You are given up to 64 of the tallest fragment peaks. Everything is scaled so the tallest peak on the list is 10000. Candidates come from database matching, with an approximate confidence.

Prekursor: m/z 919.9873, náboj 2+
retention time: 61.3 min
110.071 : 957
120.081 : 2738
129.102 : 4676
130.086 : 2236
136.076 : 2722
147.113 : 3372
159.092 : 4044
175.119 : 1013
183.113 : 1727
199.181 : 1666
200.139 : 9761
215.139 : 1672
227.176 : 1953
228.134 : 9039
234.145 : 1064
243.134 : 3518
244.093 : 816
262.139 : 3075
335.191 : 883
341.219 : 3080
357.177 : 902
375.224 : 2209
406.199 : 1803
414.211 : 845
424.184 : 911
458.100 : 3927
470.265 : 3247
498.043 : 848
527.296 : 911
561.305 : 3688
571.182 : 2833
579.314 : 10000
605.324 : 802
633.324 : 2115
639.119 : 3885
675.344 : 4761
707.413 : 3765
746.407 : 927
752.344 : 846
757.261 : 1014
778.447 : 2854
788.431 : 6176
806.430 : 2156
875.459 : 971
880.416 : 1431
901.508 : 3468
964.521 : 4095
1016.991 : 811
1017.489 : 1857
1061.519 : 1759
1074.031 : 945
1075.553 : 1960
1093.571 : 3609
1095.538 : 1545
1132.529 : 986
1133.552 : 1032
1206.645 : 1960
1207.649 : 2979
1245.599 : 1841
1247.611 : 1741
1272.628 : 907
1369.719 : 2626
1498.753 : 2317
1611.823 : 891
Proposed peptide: NILEYLEWAKPFTSK (prob. 0.99)
Modified residues: none
Calculated monoisotopic mass: 1837.9614 Da
Mass error: -0.8 ppm
Matched intensity: 64%
Protein: Serine/threonine-protein kinase MRCK alpha (CDC42BPA, Q5VT25)
Location: 52-66
Protein's organism: Homo sapiens
Peak identities: 147.113 = y1, 234.145 = y2, 335.191 = y3, 579.314 = y5, 707.413 = y6, 778.447 = y7, 964.521 = y8, 1093.571 = y9, 1206.645 = y10, 1369.719 = y11, 1498.753 = y12, 1611.823 = y13, 806.430 = y13^2+, 228.134 = b2, 341.219 = b3, 470.265 = b4, 633.324 = b5, 746.407 = b6, 875.459 = b7, 1061.519 = b8, 129.102 = y1-18, 130.086 = y1-17, 561.305 = y5-18, 1075.553 = y9-18, 200.139 = a2, 199.181 = int IL-28, 215.139 = int LE-28, 227.176 = int IL, 243.134 = int LE, 406.199 = int LEY, 120.081 = immonium F, 136.076 = immonium Y, 159.092 = immonium W

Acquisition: The sample analysed here came from Homo sapiens. The protein sample was treated with trypsin for digestion. Fragmented by HCD.